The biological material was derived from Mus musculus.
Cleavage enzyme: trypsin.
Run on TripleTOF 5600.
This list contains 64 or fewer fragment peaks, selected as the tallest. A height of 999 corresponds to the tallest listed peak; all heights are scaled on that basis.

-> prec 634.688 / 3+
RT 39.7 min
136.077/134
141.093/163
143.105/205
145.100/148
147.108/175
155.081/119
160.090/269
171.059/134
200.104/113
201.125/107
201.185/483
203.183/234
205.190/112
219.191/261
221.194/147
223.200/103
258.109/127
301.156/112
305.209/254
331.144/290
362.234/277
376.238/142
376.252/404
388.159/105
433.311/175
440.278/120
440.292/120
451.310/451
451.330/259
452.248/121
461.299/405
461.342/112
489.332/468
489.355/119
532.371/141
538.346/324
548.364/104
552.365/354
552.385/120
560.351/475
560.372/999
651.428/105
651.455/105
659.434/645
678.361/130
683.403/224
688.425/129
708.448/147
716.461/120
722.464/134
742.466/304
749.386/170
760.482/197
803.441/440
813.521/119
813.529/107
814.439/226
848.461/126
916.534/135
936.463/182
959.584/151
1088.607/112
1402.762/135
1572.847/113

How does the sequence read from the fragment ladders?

Precursor m/z 634.688, charge 3+, neutral mass 1901.042 Da.

y ladder from the C-terminus, baseline water + proton = 19.018:
y1 451.310: +432.292 = K(+304.21)
y2 552.365: +101.055 = T
y3 683.403: +131.038 = M
y4 814.439: +131.036 = M
How far from the last y ion to MH+? 1087.61 = a gap, not read here

b ions read from the N-terminal end; the starting point is a proton (1.007):
b1 376.252: +375.245 = A with the terminal +304.21
b2 489.332: +113.080 = L/I
b3 560.372: +71.040 = A
b4 659.434: +99.062 = V
b5 760.482: +101.048 = T
b7 959.584: +199.102 = tentatively A + Q, order unknown
b8 1088.607: +129.023 = E

Together the steps give [+304.2054]-ALAVT(199.102 Da)EMMTK[+304.2054], with each open stretch written as its mass. L = Leu or Ile.

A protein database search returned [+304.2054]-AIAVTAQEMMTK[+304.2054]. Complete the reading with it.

199.102 Da is AQ, whose residues add up to 199.096.
Total: 1901.058 Da calculated, 1901.042 Da from the precursor.

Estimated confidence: 99%
Peak identities:
y1: 451.31
y2: 552.37
y3: 683.40
y4: 814.44
b1: 376.25
b2: 489.33
b3: 560.37
b4: 659.43
b5: 760.48
b7: 959.58
b8: 1088.61
b5-18: 742.47
b6-18: 813.52
a2: 461.34
a3: 532.37
cleaved tag: 305.21